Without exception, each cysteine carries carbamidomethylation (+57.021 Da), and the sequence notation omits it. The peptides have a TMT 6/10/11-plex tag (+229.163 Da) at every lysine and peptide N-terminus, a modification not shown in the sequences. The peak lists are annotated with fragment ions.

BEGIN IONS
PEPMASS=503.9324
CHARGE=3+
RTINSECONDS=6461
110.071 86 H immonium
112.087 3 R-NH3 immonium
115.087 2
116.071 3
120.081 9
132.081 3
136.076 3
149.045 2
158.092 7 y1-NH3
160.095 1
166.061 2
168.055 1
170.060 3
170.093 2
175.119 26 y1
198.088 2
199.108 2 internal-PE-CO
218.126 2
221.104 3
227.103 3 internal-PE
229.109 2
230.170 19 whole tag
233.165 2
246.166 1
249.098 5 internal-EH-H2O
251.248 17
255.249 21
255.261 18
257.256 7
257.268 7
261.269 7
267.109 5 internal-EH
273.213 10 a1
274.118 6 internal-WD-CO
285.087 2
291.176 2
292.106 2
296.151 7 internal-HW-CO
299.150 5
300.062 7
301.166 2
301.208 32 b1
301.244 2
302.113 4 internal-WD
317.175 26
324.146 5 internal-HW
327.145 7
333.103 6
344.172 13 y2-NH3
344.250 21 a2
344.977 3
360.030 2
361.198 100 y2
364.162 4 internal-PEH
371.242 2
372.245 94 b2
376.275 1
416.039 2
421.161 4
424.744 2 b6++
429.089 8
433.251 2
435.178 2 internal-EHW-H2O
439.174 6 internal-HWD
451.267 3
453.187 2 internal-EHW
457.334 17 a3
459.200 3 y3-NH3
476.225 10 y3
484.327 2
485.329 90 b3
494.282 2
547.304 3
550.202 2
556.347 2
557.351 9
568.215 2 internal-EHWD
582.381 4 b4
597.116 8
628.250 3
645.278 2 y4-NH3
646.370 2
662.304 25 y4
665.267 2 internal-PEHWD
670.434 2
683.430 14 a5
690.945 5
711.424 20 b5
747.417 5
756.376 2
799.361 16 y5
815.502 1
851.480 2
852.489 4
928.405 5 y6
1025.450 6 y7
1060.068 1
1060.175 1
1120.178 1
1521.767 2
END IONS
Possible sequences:
1) AALPEHWDWR (prob. 99%)
Modifications: only the fixed ones; Theoretical neutral mass: 1508.7727 Da; Mass error: +1.7 ppm; Intensity explained: 72%; Bonds covered: 9 of 9; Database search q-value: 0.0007; Protein's organism: Cyprinodon variegatus; Observed mass: 1508.775 Da; Termini: one end was not made by the enzyme; Order not fixed by the main ion series: none

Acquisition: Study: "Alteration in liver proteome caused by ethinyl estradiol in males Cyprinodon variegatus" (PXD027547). Organism: Cyprinodon variegatus. Experimental condition: run type: fraction series; material: liver; sex: male; TMT mix: 5 ethinyl estradiol 100 ng/L pools and 5 solvent control (DMSO) pools; time: 7 days exposure. The enzyme used for digestion was trypsin. Tandem mass spectra were obtained on LTQ Orbitrap Elite.